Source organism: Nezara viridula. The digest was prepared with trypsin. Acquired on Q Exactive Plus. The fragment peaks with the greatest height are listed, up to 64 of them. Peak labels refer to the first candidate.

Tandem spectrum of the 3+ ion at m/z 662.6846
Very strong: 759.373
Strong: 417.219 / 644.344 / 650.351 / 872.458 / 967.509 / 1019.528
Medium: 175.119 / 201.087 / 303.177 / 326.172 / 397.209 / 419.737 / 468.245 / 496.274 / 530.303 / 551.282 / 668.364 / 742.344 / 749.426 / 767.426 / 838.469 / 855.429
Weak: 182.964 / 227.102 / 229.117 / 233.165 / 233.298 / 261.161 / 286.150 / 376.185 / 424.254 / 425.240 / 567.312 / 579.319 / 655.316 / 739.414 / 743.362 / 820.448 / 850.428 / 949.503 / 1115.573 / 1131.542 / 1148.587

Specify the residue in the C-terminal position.
Arginine, written R.

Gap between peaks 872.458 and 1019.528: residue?
They sit 147.070 apart, and that matches phenylalanine (F) (residue mass 147.068).

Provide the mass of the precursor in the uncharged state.
The neutral mass is 1985.032 Da, from (m/z − 1.00728) × 3.

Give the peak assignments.
175.119 y1 | 201.087 AE internal | 227.102 PE internal | 229.117 EV internal | 233.165 FL-CO internal | 261.161 FL internal | 286.150 y2-NH3 | 303.177 y2 | 326.172 b3 | 376.185 FLD internal | 397.209 PEVA internal | 417.219 y3 | 425.240 b4 | 468.245 PEVAA internal | 496.274 b5 | 530.303 y4 | 567.312 b6 | 644.344 y5 | 650.351 b7-H2O | 668.364 b7 | 742.344 y6-NH3 | 749.426 b8-H2O | 759.373 y6 | 767.426 b8 | 820.448 b9-H2O | 838.469 b9 | 855.429 y7-NH3 | 872.458 y7 | 949.503 b10-H2O | 967.509 b10 | 1019.528 y8 | 1131.542 y9-NH3

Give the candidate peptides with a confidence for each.
VPEVAATVAEFLDNLNQR - 0.90

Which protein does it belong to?
Lipase domain-containing protein (NEZAVI_LOCUS15156, A0A9P0MWB9), residues 163 to 180.

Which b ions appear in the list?
b3, b4, b5, b6, b7, b8, b9 and b10.

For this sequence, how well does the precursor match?
Calculated m/z: 662.6812; error: +5.1 ppm.